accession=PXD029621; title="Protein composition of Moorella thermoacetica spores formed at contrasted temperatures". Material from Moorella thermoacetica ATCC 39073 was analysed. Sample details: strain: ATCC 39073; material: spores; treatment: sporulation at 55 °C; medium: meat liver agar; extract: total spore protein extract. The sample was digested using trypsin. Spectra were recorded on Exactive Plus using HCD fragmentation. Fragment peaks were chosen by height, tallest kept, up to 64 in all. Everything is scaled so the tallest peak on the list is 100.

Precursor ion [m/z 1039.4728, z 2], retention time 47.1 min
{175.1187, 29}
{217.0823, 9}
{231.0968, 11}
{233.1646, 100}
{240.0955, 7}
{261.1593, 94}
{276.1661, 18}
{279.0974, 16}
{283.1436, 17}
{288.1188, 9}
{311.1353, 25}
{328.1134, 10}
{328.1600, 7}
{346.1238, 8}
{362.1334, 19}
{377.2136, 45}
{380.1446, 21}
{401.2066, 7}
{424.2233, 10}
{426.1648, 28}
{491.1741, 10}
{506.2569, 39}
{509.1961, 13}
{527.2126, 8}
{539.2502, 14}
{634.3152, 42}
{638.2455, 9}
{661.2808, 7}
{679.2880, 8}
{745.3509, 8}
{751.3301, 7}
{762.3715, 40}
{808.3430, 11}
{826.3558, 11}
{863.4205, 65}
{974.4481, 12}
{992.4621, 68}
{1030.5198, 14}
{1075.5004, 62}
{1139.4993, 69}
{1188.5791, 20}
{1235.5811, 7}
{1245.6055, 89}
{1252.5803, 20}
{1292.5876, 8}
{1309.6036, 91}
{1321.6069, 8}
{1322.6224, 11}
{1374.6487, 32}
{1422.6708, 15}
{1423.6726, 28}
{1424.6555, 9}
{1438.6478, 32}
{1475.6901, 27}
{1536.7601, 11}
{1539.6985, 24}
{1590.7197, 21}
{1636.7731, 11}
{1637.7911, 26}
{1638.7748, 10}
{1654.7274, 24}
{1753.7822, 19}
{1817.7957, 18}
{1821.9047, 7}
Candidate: IFYDTEGLM(+15.99)ETQQETTR
Confidence: 99%
Mods: oxidation on M9
Elemental formula: C88H136N22O34S
Calculated mass: 2076.9310 Da
Precursor mass error: +0.0 ppm
Bond coverage: 15 of 16
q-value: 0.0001
Observed mass: 2076.931 Da
Labelled peaks:
- a2, 233.16
- b2, 261.16
- y11, 1309.60
- y11-64, 1245.61
- y9, 1139.50
- y8, 992.46
- y7, 863.42
- y9-64, 1075.50
- y3, 377.21
- y5, 634.32
- y6, 762.37
- y4, 506.26
- y12, 1438.65
- y12-64, 1374.65
- y1, 175.12
- FYD internal, 426.16
- y13-64, 1475.69
- y14, 1654.73
- y13, 1539.70
- YDT internal, 380.14
- y14-64, 1590.72
- y10-64, 1188.58
- y10, 1252.58
- y15-64, 1753.78
- YDT-18 internal, 362.13
- y15, 1817.80
- y2, 276.17
- YD internal, 279.10
- b4, 539.25
- y8-18, 974.45
- TE internal, 231.10
- b7, 826.36
- b7-18, 808.34
- DTE-18 internal, 328.11
- b3, 424.22
- DT internal, 217.08
- TEG internal, 288.12
- y6-17, 745.35
- DTE internal, 346.12
- y11-17, 1292.59
- FYDT internal, 527.21
- b6-18, 751.33